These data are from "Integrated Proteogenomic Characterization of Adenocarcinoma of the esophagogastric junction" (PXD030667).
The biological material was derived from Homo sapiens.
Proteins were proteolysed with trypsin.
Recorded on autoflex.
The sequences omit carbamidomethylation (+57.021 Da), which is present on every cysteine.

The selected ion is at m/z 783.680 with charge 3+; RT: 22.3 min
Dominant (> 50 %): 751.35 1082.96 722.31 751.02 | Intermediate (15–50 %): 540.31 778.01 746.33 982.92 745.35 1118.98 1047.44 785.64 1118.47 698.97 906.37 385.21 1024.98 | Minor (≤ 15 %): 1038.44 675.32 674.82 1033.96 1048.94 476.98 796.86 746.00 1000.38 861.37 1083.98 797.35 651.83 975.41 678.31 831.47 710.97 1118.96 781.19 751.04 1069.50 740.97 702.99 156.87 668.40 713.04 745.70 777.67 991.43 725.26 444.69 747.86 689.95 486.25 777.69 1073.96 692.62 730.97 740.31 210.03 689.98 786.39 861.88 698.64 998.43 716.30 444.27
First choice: IAAENEEDEHS(+79.97)VNYKPPAQK
Probability correct: 0.85
Runners-up: IAAENEEDEHSVNY(+79.97)KPPAQK, 0.10
Same sequence; the site is what is uncertain.
Modified residues: phosphorylation on S11 | Elemental formula: C97H150N27O39P | Calculated monoisotopic mass: 2348.0322 Da | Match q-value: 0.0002 | Protein: Rho GDP-dissociation inhibitor 1 (ARHGDIA, P52565) | Residues: 14-33 | Organism: Homo sapiens | Specificity: one end was not made by the enzyme | Stretches of unproven order: N5-E6, D8-E9, H10-N13, P16-K20
Fragment annotation (top candidate): 385.21 is b4, 540.31 is y5, 668.40 is y6, 674.82 is y11^2, 675.32 is y11^2 isotope, 722.31 is y18^3, 740.31 is b7-17, 747.86 is y13-98^2, 751.02 is parent-98^3, 751.35 is parent-98^3 isotope, 777.69 is parent-18^3, 778.01 is parent-17^3, 796.86 is y13^2, 831.47 is y7, 861.37 is y14^2, 982.92 is y16^2, 1033.96 is y18-98^2, 1038.44 is y17-18^2, 1047.44 is y17^2, 1069.50 is y19-98^2, 1073.96 is y18-18^2, 1082.96 is y18^2, 1118.47 is y19^2